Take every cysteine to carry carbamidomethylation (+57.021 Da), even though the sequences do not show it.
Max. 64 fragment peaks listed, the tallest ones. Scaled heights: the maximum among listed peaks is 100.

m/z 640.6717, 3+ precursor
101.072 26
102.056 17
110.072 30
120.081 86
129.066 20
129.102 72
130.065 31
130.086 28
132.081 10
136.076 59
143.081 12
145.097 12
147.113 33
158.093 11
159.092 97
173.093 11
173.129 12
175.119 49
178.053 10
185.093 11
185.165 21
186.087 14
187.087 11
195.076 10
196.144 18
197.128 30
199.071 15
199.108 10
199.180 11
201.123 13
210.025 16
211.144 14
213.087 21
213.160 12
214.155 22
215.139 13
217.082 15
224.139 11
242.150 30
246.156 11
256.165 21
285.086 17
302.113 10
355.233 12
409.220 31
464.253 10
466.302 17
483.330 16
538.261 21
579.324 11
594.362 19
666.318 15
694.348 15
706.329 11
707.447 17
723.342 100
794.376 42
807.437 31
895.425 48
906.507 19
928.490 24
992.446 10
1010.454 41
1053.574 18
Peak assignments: 175.119 = y1 +R, 409.220 = y3 +SF, 538.261 = y4 +E, 666.318 = y5 +Q, 723.342 = y6 +G, 794.376 = y7 +A, 895.425 = y8 +T, 1010.454 = y9 +D, 242.150 = b2 +QI, 483.330 = b4 +KL, 158.093 = y1-NH3, 992.446 = y9-H2O, 224.139 = b2-H2O, 466.302 = b4-NH3, 594.362 = b5-NH3, 707.447 = b6-NH3, 101.072 = a1, 214.155 = a2, 129.066 = internal-AG, 145.097 = internal-TA-CO, 173.093 = internal-TA, 186.087 = internal-GQ, 199.071 = internal-DT-H2O, 217.082 = internal-DT, 302.113 = internal-WD, 355.233 = internal-LQI, 102.056 = imm. E, 120.081 = imm. F, 159.092 = imm. W
Suggested sequence: QIKLQIWDTAGQESFR
Confidence in the match: 99%
Calculated monoisotopic mass: 1918.9901 Da
Precursor error: +1.6 ppm
Measured neutral mass: 1918.993 Da
Order taken from the database: Q1-I2, K3-L4, Q5-W7, S14-F15

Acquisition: Species: Homo sapiens. Sample conditions: material: ejaculated spermatozoa. Enzymatic digestion was performed using trypsin. Fragmentation used: HCD.